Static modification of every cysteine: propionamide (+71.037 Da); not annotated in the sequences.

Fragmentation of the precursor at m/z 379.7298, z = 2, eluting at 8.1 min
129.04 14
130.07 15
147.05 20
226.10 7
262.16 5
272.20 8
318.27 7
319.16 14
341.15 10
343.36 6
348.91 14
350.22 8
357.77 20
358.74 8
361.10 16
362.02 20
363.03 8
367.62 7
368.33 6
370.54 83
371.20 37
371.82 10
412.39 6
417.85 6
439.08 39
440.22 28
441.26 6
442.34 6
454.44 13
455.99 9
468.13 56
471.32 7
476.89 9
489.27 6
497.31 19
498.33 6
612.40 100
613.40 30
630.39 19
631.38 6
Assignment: RLAVGDK
Estimated probability: 99%
Mods: none
Precursor mass error: +0.5 ppm
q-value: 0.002
Residues the ladder does not order: R1-L2
Labelled peaks: 147.05 y1, 262.16 y2, 319.16 y3, 489.27 y5, 341.15 b3, 497.31 b5, 612.40 b6, 130.07 y1-NH3, 471.32 y5-H2O, 129.04 a1 or y1-H2O, 370.54 prec-H2O++, 498.33 b5 M+1, 613.40 b6 M+1

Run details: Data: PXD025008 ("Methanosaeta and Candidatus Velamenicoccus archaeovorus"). Differential ultracentrifugation (10 000 S and 100 S), protein extraction, SDS-PAGE with 10 slices per lane, in-gel trypsin digestion, C18 ZipTip cleanup, Easy-nLC II nano-HPLC with LTQ Orbitrap Velos MS/MS. The sample: run type: fraction series; organism: Methanosaeta and Candidatus Velamenicoccus archaeovorus (enrichment culture); material: cells; medium: methanogenic medium with limonene as carbon source; extract: 10 000 S pellet (10kS cells); fraction: gel slice 02. Digest: trypsin. Mass spectrometer: LTQ Orbitrap Velos. Fragmentation method: CID. Fragment m/z values are accurate only to about 0.5.